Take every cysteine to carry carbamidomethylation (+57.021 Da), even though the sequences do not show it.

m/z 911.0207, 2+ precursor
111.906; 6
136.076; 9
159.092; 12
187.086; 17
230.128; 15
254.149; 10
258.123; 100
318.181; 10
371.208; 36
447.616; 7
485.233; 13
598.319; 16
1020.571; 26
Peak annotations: Imm-Y (136.076); Imm-W (159.092); a2 (230.128); b2 (258.123); int(IFG) (318.181); b3 (371.208); int(PTTAN) (485.233); int(PTTANI) (598.319); y9 (1020.571)
Hits: {"AWLIFGIPTTANILYK": "60%", "none of these": "40%"}

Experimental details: Sample origin: Synechococcus elongatus PCC 7942 = FACHB-805. Isolated thylakoid membranes digested in-solution with trypsin (Rapigest, ammonium bicarbonate), C18 StageTip desalting; nanoLC-MS/MS on a Q Exactive in data-dependent top-10 mode; label-free quantification in Progenesis QI. Sample conditions: strain: PCC 7942; material: isolated thylakoid membranes; genotype: wild type; medium: BG11; treatment: growth light (40 µmol photons m-2 s-1); time: 14 days. Enzymatic digestion was performed using trypsin. Which instrument? Q Exactive.